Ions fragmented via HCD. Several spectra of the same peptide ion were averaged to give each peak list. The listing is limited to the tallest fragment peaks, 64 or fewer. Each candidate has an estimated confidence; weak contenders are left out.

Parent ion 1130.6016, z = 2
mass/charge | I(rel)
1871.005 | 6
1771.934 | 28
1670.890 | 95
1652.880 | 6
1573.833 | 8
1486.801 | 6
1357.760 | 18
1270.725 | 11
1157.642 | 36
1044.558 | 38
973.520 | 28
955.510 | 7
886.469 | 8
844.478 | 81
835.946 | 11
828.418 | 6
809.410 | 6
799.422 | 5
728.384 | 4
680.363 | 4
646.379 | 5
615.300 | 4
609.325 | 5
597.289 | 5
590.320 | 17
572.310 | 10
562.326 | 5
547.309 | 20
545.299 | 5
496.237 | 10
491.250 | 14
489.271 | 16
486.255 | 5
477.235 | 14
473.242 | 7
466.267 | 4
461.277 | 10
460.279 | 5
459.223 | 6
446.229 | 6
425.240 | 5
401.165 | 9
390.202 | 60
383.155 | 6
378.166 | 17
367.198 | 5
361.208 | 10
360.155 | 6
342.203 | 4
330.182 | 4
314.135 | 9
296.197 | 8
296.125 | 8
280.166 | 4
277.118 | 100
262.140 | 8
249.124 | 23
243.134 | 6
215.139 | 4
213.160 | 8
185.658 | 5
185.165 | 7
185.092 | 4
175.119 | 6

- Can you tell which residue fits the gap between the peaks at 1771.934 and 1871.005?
  Taking the difference yields 99.071, in agreement with valine (V), residue mass 99.068.

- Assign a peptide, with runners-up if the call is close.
  FEIVTPSESILAEPTVSVVDK - confident

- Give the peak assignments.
  int(PS) at 185.092 | int(IV-CO) at 185.165 | int(IV) at 213.160 | int(EI-CO) at 215.139 | int(EI) at 243.134 | a2 at 249.124 | y2 at 262.140 | b2 at 277.118 | int(PSE-H2O) at 296.125 | int(PSE) at 314.135 | int(EIV) at 342.203 | y3 at 361.208 | b3 at 390.202 | int(PSES) at 401.165 | y4 at 460.279 | a4 at 461.277 | b4 at 489.271 | y5 at 547.309 | a5 at 562.326 | b5-H2O at 572.310 | b5 at 590.320 | y6 at 646.379 | y16(2+) at 835.946 | y8 at 844.478 | y17(2+) at 886.469 | y9-H2O at 955.510 | y9 at 973.520 | y10 at 1044.558 | y11 at 1157.642 | y12 at 1270.725 | y13 at 1357.760 | y14 at 1486.801 | y15 at 1573.833 | y16-H2O at 1652.880 | y16 at 1670.890 | y17 at 1771.934 | y18 at 1871.005

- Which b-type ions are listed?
  b2, b3, b4 and b5.